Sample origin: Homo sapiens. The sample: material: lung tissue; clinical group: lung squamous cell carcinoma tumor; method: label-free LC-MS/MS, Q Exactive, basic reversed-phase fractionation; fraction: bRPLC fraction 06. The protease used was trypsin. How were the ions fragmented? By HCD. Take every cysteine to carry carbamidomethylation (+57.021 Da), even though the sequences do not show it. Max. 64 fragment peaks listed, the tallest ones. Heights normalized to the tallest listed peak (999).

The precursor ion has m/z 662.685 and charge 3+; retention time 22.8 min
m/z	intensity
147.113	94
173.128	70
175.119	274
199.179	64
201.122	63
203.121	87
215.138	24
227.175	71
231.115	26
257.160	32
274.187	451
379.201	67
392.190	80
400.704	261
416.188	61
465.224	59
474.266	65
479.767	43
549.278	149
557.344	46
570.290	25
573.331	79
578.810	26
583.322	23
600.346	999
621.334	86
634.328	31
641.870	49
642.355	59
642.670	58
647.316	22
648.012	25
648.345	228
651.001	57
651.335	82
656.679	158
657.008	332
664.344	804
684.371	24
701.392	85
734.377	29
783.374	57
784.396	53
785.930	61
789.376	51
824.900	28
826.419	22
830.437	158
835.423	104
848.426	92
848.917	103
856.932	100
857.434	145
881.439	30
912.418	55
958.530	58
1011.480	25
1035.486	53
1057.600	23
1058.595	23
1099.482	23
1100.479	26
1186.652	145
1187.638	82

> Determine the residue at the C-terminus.
R, arginine.

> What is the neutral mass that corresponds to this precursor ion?
The value is 1985.033 Da, the product of (m/z − 1.00728) and 3.

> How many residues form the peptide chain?
It contains 16 residues.

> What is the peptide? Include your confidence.
1) [+43.0058]-TRDRLDEVKEQVAEVR 0.99

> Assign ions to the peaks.
175.119 → y1+
257.160 → y2-NH3+
274.187 → y2+
392.190 → b6-NH3++
400.704 → b6++
416.188 → b3+
465.224 → b7++
474.266 → y4+
479.767 → y8++
570.290 → b9-NH3++
573.331 → y5+
578.810 → b9++
634.328 → b10-H2O++
651.335 → y11++
656.679 → precursor-H2O+++
657.008 → precursor-NH3+++
684.371 → y6-NH3+
701.392 → y6+
783.374 → b6-NH3+
785.930 → y13++
830.437 → y7+
848.426 → b14-NH3++
856.932 → b14++
857.434 → b14++ M+1
912.418 → b7-NH3+
958.530 → y8+
1011.480 → b8-NH3+
1057.600 → y9+
1058.595 → y9+ M+1
1186.652 → y10+

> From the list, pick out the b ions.
b3, b6, b7, b9 and b14.

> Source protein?
Apolipoprotein E (APOE, P02649), residues 243 to 258.